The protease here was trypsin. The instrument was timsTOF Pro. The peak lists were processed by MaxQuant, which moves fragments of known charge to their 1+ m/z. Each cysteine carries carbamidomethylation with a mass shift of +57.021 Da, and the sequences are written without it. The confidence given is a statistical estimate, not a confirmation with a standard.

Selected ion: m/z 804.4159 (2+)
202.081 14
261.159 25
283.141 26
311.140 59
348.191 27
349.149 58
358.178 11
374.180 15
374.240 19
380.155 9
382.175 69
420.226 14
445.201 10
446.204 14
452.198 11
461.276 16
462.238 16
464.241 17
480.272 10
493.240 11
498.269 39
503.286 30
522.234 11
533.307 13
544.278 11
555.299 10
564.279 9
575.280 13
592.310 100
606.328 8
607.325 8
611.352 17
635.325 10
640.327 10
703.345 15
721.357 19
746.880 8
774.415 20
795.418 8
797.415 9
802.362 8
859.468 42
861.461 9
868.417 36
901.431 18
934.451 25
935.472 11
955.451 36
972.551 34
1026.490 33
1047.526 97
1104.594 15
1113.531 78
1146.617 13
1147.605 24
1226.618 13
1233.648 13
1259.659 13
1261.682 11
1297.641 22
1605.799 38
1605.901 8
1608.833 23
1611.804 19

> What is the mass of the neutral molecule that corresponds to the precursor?
Mass (neutral) 1606.817 Da, computed as (m/z − 1.00728) × 2.

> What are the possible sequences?
SNFLVLCYLHDVK
Probability correct: 99%
Other contenders: none found

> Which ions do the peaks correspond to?
y4 = 498.269, y5 = 611.352, y6 = 774.415, y7 = 934.451, y8 = 1047.526, y9 = 1146.617, y10 = 1259.659, b2 = 202.081, b3 = 349.149, b4 = 462.238, b4-NH3 = 445.201, b5-NH3 = 544.278, prec-H2O²⁺ = 795.418

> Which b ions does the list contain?
b2, b3 and b4.

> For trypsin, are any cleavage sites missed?
Count: 0.